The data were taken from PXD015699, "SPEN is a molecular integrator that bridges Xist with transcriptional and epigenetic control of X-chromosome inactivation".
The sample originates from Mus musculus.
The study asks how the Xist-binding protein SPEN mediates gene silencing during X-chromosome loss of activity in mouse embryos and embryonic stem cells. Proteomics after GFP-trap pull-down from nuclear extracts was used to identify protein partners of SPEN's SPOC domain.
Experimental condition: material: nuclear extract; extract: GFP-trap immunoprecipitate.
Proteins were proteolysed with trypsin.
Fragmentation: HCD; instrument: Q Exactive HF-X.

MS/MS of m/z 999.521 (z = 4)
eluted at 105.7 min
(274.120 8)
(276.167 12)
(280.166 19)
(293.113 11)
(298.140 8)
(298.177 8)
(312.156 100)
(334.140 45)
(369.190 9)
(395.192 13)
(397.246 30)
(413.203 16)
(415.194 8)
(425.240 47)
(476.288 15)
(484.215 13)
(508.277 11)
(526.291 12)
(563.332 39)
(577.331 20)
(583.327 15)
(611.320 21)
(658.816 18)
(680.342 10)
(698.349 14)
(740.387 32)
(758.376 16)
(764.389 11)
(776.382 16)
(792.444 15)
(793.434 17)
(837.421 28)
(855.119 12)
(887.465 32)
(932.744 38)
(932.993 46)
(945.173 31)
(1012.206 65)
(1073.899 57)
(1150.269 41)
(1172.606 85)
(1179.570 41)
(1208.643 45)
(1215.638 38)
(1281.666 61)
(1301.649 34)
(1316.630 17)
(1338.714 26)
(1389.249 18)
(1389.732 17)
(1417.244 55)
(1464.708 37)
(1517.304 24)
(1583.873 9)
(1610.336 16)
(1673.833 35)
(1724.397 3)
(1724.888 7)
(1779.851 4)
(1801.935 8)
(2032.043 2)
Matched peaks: {"563.332": "y4", "1179.570": "y10", "1316.630": "y11 +H", "658.816": "y11 2+", "1673.833": "y14 +PLF", "837.421": "y14 2+", "1801.935": "y15 +K", "1172.606": "y20 2+", "1281.666": "y22 2+ +FA", "1417.244": "y25 2+ +GTI", "945.173": "y25 3+", "1517.304": "y27 2+ +SI", "1610.336": "y28 2+ +W", "1073.899": "y28 3+", "1724.397": "y30 2+ +DI", "776.382": "b7", "334.140": "b3-H2O", "758.376": "b7-H2O", "280.166": "int TPV-H2O", "298.177": "int TPV", "312.156": "int PVD", "413.203": "int TPVD", "425.240": "int PVDI", "611.320": "int PVDIW", "698.349": "int PVDIWS", "1724.888": "y30 2+ M+1"}
Suggested sequence: YSTPVDIWSIGTIFAELATKKPLFHGDSEIDQLFR, strong
Chemical formula: C186H280N44O54
Calculated monoisotopic mass: 3994.0517 Da
Bond coverage: 11 of 34
Precursor neutral mass: 3994.055 Da